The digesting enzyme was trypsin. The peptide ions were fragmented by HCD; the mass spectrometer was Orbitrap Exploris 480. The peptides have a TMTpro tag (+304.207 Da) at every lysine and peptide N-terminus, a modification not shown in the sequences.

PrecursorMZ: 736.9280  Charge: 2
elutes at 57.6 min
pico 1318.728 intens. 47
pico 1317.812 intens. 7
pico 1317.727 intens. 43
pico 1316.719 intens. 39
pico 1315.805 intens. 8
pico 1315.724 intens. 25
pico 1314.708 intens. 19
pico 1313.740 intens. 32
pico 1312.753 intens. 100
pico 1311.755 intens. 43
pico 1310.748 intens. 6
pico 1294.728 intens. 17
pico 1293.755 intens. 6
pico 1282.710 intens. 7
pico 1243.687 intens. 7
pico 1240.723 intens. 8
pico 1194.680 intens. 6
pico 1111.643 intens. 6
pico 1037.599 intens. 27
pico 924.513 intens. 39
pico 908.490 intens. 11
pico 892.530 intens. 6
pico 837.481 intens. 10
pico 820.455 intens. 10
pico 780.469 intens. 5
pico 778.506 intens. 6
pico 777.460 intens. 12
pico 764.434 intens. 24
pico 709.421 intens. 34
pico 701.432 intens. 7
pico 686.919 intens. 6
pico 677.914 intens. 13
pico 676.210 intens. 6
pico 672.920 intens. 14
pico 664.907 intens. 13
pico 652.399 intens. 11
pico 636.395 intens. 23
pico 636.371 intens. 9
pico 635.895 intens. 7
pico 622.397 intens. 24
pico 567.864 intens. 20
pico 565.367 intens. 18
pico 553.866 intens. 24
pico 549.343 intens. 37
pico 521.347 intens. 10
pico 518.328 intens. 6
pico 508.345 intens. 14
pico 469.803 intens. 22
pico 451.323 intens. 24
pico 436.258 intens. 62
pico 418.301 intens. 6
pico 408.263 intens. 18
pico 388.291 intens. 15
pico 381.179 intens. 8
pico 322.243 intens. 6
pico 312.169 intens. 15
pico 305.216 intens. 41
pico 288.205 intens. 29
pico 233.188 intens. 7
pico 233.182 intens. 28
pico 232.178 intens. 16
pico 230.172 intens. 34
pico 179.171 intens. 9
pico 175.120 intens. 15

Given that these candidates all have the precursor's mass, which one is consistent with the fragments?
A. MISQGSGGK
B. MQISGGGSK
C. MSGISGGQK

Answer: A

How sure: 0.99
Labelled peaks: y1 +K = 451.32, y2 +G = 508.35, y3 +G = 565.37, y4 +S = 652.40, y5 +G = 709.42, y6 +Q = 837.48, y7 +S = 924.51, y8 +I = 1037.60, b1 +M = 436.26, b2 +I = 549.34, b3 +S = 636.37, b4 +Q = 764.43, b6 +GS = 908.49, y6-NH3 = 820.46, a1 = 408.26, a2 = 521.35, whole tag = 305.22